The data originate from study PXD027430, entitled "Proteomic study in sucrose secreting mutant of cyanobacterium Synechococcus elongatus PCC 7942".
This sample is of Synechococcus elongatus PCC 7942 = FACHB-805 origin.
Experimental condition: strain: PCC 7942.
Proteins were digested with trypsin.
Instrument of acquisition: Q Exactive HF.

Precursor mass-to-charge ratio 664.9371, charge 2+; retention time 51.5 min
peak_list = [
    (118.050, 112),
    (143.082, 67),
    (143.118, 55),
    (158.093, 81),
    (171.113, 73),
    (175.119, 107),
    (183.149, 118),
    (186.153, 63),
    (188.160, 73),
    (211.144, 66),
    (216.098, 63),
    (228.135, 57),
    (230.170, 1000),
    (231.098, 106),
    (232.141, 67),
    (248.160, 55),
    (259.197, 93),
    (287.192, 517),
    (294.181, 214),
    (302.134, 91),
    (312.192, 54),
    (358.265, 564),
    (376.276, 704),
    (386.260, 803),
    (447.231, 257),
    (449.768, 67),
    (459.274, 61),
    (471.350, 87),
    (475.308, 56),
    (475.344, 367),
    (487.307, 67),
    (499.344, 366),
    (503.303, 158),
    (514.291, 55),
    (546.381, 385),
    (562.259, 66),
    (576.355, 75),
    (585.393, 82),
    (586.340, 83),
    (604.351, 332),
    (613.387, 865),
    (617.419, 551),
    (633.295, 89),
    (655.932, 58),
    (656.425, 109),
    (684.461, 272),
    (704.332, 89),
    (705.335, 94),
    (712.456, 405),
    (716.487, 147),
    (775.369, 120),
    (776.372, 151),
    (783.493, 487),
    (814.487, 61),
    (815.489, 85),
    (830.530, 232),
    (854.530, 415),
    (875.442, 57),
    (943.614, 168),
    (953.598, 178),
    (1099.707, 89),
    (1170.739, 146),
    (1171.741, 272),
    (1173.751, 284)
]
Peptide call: (tmt)-GVLNVAAVK(tmt) (99%)
Modifications: a TMT 6/10/11-plex tag on the N-terminus and a TMT 6/10/11-plex tag on K9; Chemical formula: C55[13C]8H111N13[15N]2O15; Calculated mass: 1327.8593 Da; Neutral mass: 1327.860 Da
Identified fragments: [(376.276, "y1"), (475.344, "y2"), (546.381, "y3"), (617.419, "y4"), (716.487, "y5"), (830.530, "y6"), (943.614, "y7"), (287.192, "b1"), (386.260, "b2"), (499.344, "b3"), (613.387, "b4"), (712.456, "b5"), (783.493, "b6"), (854.530, "b7"), (953.598, "b8"), (259.197, "a1"), (358.265, "a2"), (471.350, "a3"), (585.393, "a4"), (684.461, "a5"), (655.932, "precursor-H2O++"), (656.425, "precursor-NH3++"), (143.082, "AA internal"), (143.118, "VA-CO internal"), (171.113, "VA internal"), (228.135, "LN internal"), (230.170, "intact tag")]